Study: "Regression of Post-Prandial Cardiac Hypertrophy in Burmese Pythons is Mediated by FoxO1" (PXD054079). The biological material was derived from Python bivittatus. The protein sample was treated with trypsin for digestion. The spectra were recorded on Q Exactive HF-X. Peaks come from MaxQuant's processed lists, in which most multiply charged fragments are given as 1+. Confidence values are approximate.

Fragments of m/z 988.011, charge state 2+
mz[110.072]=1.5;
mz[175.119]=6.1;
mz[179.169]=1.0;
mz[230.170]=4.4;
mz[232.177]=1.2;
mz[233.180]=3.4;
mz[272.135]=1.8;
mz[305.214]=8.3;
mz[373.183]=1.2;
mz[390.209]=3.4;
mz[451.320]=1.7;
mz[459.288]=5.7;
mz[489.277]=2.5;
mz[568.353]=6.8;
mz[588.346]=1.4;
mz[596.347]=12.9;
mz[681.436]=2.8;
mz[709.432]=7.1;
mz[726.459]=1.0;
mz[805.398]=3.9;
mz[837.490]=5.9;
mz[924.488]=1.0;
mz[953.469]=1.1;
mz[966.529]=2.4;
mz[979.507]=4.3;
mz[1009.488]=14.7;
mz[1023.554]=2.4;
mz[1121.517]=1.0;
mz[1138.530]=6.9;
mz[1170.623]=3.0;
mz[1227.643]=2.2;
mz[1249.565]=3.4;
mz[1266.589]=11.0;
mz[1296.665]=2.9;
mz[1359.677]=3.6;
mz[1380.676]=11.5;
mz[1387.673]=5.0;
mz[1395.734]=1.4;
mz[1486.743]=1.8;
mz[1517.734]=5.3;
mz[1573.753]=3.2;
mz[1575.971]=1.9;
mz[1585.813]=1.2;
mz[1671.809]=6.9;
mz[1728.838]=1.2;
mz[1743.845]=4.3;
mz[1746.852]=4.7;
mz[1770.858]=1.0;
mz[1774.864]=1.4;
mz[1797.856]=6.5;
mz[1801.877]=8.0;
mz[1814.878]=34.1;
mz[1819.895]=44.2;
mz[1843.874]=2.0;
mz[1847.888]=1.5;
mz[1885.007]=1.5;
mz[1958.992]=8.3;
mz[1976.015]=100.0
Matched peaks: 175.12 [y1]; 390.21 [y3]; 489.28 [y4]; 588.35 [y5]; 805.40 [y7]; 1009.49 [y9]; 1138.53 [y10]; 1266.59 [y11]; 1573.75 [y14]; 459.29 [b2]; 596.35 [b3]; 709.43 [b4]; 837.49 [b5]; 966.53 [b6]; 1023.55 [b7]; 1170.62 [b8]; 1227.64 [b9]; 1387.67 [b10]; 1486.74 [b11]; 1585.81 [b12]; 272.14 [y2-NH3]; 373.18 [y3-NH3]; 1249.57 [y11-NH3]; 568.35 [a3]; 681.44 [a4]; 1359.68 [a10]; 110.07 [H immonium]; 305.21 [cleaved tag]
Interpretation: (+304.21)-PGHLQEGFGC(+57.02)VVTNR, 99%
Modified residues: a TMTpro tag on the N-terminus and carbamidomethylation on C10
Chemical formula: C79[13C]7H136N24[15N]2O25S
Calculated mass: 1974.0066 Da
Matched intensity: 33%
Backbone bonds with an ion: 13 of 14
Source protein: Plasminogen activator inhibitor 1 RNA-binding protein isoform X1 (SERBP1, A0A9F5MV49)
Residues: 2-16
Protein's organism: Python bivittatus
Neutral mass: 1974.007 Da